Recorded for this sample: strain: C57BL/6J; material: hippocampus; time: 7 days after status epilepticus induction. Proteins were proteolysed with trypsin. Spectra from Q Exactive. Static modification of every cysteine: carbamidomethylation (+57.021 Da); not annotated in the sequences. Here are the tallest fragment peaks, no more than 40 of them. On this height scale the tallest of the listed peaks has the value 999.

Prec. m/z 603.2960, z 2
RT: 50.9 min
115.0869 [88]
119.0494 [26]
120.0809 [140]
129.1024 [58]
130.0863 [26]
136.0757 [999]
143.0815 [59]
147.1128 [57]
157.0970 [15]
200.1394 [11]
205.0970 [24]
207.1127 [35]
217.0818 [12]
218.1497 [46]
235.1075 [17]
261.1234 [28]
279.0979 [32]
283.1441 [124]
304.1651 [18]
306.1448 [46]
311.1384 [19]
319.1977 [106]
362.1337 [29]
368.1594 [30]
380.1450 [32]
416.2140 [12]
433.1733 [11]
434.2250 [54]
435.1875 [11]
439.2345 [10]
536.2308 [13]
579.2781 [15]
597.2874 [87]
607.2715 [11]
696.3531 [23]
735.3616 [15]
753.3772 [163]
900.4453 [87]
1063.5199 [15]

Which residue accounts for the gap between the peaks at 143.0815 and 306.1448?
Gap: 163.0633 | Match: tyrosine (Y) | Residue mass: 163.0633

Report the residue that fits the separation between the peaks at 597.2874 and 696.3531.
The difference is 99.0657, which corresponds to valine (V), residue mass 99.0684.

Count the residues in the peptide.
Number of residues: 11.

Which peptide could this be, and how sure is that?
AAYFGVYDTAK
Confidence: very strong

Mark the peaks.
ion	m/z
a2	115.0869
imm F	120.0809
y1-H2O	129.1024
y1-NH3	130.0863
imm Y	136.0757
b2	143.0815
y1	147.1128
GV internal	157.0970
y2-H2O	200.1394
FG internal	205.0970
AY-CO internal	207.1127
DT internal	217.0818
y2	218.1497
AY internal	235.1075
YD internal	279.0979
YF-CO internal	283.1441
FGV internal	304.1651
b3	306.1448
YF internal	311.1384
y3	319.1977
YDT-H2O internal	362.1337
YFG internal	368.1594
YDT internal	380.1450
y4-H2O	416.2140
y4	434.2250
GVYD internal	435.1875
y5-H2O	579.2781
y5	597.2874
y6	696.3531
y7-H2O	735.3616
y7	753.3772
y8	900.4453

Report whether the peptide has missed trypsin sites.
None.

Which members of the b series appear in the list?
b2 and b3.

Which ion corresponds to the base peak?
The ion at m/z 136.0757 is imm Y, corresponding to the immonium ion of tyrosine.

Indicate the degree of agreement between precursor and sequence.
By calculation the m/z is 603.2955, which means an error of +0.8 ppm.